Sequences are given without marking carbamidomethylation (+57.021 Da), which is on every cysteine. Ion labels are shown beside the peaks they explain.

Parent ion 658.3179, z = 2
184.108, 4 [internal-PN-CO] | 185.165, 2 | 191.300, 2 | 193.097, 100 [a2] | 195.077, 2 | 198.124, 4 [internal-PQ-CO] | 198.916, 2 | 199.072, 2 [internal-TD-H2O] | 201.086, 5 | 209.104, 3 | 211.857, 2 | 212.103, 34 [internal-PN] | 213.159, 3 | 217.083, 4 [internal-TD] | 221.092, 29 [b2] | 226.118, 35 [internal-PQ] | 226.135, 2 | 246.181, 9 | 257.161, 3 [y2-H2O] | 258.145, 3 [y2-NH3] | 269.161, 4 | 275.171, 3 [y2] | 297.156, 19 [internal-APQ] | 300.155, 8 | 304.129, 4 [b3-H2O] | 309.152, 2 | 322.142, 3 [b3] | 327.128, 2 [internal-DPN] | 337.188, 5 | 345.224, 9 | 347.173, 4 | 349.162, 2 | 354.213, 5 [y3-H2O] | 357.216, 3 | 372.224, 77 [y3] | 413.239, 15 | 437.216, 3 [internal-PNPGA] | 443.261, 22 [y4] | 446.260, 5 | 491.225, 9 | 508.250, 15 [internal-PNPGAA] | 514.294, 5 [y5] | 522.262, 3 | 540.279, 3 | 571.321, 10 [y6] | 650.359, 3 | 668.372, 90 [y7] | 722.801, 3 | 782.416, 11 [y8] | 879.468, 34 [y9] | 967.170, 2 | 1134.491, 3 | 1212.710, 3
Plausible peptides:
* GYTDPNPGAAPQK (high, 99%)
Formula: C57H86N16O20 | Monoisotopic mass: 1314.6204 Da | Share of listed intensity explained: 82% | Backbone bonds with an ion: 10 of 12 | Protein: Uncharacterized protein (LMXM_06_0660, E9AKU5) | Location: 415-427 | Protein's organism: Leishmania mexicana | Residues whose order the peaks leave open: G1-Y2, Q12-K13

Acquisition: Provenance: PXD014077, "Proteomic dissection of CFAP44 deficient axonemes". Material from Leishmania mexicana MHOM/GT/2001/U1103 was analysed. Sample details: strain: MHOM/GT/2001/U1103 Cas9 T7; material: flagellar skeletons (axonemes) of promastigotes; genotype: parental (Cas9 T7); extract: detergent- and salt-insoluble flagellar skeleton fraction. The protease used was trypsin. Acquisition: HCD on Q Exactive.